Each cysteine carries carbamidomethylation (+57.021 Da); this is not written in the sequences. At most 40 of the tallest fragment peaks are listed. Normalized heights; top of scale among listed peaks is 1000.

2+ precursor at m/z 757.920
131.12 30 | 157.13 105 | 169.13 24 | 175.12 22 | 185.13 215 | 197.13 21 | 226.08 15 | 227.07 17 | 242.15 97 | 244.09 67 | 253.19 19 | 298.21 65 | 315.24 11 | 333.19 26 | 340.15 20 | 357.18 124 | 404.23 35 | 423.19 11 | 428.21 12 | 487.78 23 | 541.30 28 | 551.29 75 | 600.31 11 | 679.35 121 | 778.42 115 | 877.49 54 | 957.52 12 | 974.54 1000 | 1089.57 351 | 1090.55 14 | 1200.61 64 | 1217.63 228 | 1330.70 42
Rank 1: ALIQDPVVQFASAR, high, 99%
PTMs: none
Elemental formula: C68H111N19O20
Explained intensity: 94%
Bond coverage: 11 of 13
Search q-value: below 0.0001
From protein: Glutaminase A (SMACR_02525, A0A8S8ZQD4)
Residues: 293-306
Peptide ends: one end was not made by the enzyme
Order taken from the database: A1-L2, S12-A13
Interpreted peaks:
- 157.13: a2
- 169.13: internal PV-CO
- 175.12: y1
- 185.13: b2
- 197.13: internal PV
- 242.15: internal IQ
- 244.09: internal QD
- 298.21: b3
- 333.19: y3
- 357.18: internal IQD
- 404.23: y4
- 487.78: y9²⁺
- 541.30: b5
- 551.29: y5
- 600.31: y11-H2O²⁺
- 679.35: y6
- 778.42: y7
- 877.49: y8
- 957.52: y9-NH3
- 974.54: y9
- 1089.57: y10
- 1200.61: y11-NH3
- 1217.63: y11

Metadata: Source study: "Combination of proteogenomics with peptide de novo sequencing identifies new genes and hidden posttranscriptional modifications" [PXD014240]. The specimen is from Sordaria macrospora. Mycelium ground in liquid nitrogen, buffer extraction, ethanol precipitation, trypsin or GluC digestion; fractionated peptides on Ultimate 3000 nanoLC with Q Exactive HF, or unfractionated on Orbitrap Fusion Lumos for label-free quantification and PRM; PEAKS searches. Protease: trypsin.